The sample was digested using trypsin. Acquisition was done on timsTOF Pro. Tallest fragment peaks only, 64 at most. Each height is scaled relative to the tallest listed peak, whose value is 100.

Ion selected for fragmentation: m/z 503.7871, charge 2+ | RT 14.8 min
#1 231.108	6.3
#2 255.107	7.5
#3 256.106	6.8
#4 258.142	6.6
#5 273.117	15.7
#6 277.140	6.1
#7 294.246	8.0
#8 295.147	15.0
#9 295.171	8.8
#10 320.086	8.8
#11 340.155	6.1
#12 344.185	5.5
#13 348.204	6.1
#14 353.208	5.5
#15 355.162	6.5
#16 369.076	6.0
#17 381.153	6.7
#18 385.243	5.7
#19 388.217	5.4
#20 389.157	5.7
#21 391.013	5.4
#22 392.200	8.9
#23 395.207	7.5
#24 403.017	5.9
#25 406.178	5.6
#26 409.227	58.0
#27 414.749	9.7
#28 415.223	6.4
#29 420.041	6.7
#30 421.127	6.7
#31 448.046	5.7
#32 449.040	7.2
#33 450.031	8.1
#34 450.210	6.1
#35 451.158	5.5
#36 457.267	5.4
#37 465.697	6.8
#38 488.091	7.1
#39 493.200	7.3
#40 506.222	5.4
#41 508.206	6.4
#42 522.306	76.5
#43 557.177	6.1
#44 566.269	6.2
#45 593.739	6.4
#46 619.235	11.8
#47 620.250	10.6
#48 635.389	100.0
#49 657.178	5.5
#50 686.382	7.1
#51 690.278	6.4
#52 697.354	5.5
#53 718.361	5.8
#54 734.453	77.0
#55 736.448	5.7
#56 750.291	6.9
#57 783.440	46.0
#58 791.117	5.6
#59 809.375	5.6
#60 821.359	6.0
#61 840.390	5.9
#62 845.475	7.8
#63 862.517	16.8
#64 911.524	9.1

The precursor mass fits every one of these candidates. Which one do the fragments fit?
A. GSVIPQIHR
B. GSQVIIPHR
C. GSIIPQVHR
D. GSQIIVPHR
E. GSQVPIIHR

Select B (GSQVIIPHR). Looking at matched b and y ions, we get 1 for A, 6 for B, 2 for C, 4 for D and 4 for E.

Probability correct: 0.99
Matched peaks:
635.389: y5
734.453: y6
522.306: y4
409.227: y3
862.517: y7
273.117: b3
295.147: y2-NH3
392.200: y3-NH3
845.475: y7-NH3
255.107: b3-H2O
355.162: b4-NH3